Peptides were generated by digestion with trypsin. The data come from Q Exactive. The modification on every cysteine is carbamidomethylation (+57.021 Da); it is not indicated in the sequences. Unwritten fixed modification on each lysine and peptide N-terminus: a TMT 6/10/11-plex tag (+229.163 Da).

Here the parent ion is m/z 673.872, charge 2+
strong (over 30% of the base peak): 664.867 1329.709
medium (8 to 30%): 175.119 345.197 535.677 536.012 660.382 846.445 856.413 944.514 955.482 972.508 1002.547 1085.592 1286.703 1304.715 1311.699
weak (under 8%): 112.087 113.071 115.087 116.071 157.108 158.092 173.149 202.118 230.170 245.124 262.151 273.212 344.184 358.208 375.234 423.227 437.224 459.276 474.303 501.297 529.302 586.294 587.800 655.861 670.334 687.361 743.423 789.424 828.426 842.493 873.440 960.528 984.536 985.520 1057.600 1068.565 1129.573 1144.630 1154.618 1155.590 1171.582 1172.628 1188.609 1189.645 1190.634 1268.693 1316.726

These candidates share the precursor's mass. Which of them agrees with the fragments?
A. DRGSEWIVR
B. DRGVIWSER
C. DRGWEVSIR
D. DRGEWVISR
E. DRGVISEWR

D
Matches (b and y ions) = 7 for A, 7 for B, 12 for C, 17 for D and 7 for E.

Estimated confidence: 0.99
Marked peaks:
175.119,y1
262.151,y2
375.234,y3
474.303,y4
660.382,y5
789.424,y6
846.445,y7
1002.547,y8
345.197,b1
501.297,b2
687.361,b4
344.184,b4++
873.440,b5
437.224,b5++
972.508,b6
1085.592,b7
1172.628,b8
157.108,y1-H2O
158.092,y1-NH3
245.124,y2-NH3
358.208,y3-NH3
984.536,y8-H2O
985.520,y8-NH3
670.334,b4-NH3
856.413,b5-NH3
955.482,b6-NH3
1068.565,b7-NH3
1154.618,b8-H2O
1155.590,b8-NH3
944.514,a6
1057.600,a7
1144.630,a8
664.867,precursor-H2O++
112.087,immonium R-NH3
230.170,tag ion